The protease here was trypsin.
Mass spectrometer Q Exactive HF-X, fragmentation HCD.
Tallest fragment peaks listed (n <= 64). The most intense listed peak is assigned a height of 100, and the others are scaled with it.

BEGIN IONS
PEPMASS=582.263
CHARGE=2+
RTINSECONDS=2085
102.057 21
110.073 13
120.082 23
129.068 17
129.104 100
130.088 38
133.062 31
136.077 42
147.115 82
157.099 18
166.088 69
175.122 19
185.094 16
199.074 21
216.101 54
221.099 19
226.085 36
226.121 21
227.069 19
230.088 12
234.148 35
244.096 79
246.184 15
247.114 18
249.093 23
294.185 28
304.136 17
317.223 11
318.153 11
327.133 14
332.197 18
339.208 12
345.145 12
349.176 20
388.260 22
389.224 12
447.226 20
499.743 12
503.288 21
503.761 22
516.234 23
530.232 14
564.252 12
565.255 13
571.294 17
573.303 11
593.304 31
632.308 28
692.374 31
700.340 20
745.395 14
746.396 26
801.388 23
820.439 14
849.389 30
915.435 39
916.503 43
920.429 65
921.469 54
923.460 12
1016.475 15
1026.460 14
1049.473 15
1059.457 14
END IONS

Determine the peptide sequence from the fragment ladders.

The neutral mass calculated from the precursor m/z 582.263 and charge 2+ is 1162.511 Da.

From the C-terminus, the y series, with water plus one proton (19.018) as its origin:
y1 147.115: +128.097 = K
y2 294.185: +147.070 = F
y4 571.294: +277.109 = a gap that could be N + Y
y5 700.340: +129.046 = E
y6 801.388: +101.048 = T
y7 915.435: +114.047 = N
y8 1016.475: +101.040 = T
MH+ minus the last y ion: 147.04 = M(+15.99)

Sequence with mass gaps: M(+15.99)TNTE(277.109 Da)FK.

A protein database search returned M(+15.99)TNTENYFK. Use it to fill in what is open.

The gap of 277.109 is NY, calculated 277.106.
The peptide's calculated mass is 1162.496 Da.

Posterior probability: 0.99
Marked peaks:
147.115  y1
294.185  y2
571.294  y4
700.340  y5
801.388  y6
915.435  y7
1016.475  y8
249.093  b2
129.104  y1-H2O
130.088  y1-NH3
499.743  y8-H2O++
185.094  b2-CH4SO
221.099  a2
102.057  immonium E
120.082  immonium F
136.077  immonium Y
Further peaks fit a co-eluting peptide: DQTQVMIDSK, 2+, precursor 582.79. Ions: y2 234.148, b2 244.096, b3 345.145, y3 349.176, y5 593.304, y6 692.374, y7 820.439